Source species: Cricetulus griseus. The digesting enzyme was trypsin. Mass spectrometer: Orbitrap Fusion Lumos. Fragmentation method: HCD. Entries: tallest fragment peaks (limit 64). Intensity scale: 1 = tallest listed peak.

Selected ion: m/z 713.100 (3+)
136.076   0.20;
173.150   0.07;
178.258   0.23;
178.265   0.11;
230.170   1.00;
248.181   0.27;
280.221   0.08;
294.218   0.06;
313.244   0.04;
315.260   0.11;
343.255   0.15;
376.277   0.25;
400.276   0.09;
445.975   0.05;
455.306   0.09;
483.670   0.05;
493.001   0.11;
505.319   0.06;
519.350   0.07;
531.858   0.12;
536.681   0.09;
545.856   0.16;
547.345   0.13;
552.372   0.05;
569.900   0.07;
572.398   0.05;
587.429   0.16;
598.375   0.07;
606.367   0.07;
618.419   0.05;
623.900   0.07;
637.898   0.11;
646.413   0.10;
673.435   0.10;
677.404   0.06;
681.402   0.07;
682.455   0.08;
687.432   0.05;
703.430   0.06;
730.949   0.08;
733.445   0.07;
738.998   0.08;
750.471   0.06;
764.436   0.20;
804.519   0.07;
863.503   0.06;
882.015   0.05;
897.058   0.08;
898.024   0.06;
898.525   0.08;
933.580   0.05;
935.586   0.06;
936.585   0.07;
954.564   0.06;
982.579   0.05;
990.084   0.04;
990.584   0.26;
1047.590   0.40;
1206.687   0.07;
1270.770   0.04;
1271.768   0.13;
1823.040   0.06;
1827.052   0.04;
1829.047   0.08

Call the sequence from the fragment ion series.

A neutral mass of 2136.278 Da follows from the precursor at m/z 713.100 with charge 3+.

y-ion ladder, read starting at the C-terminus, from H2O plus a proton (19.018):
y1 376.277: +357.259 = K(+229.16)
y2 505.319: +129.042 = E
y3 606.367: +101.048 = T
y4 677.404: +71.037 = A
y5 764.436: +87.032 = S
y6 863.503: +99.067 = V
y8 1047.590: +184.087 = a gap (could be P + S, in either order)
Step from the last y ion to MH+: 1089.70 = residues left unassigned

b series (read from the N-terminus; start 1.007, a proton):
b1 343.255: +342.248 = L/I with the terminal +229.16
b2 400.276: +57.021 = G
b3 547.345: +147.069 = F
b4 646.413: +99.068 = V
b5 733.445: +87.032 = S

b 733.445 plus y 1047.590 differs from the neutral mass plus two protons by 357.26 = K(+229.16)

Partial sequence: [TMT6plex]-LGFVSK[TMT6plex](184.087 Da)VSATEK[TMT6plex]. L is written for L/I.

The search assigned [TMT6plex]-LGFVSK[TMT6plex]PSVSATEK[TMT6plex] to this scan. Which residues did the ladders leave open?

- PS: calculated 184.085, observed 184.087
Calculated mass 2136.276 Da; observed 2136.278 Da.

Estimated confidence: firm
Fragment matches: 230.170: tag ion | 315.260: a(1) | 343.255: b(1) | 376.277: y(1) | 400.276: b(2) | 505.319: y(2) | 519.350: a(3) | 545.856: b(6)^2 | 547.345: b(3) | 606.367: y(3) | 618.419: a(4) | 637.898: b(8)^2 | 646.413: b(4) | 677.404: y(4) | 687.432: b(9)^2 | 730.949: b(10)^2 | 733.445: b(5) | 764.436: y(5) | 863.503: y(6) | 898.024: y(13)^2 | 898.525: y(13)^2 iso1 | 1047.590: y(8)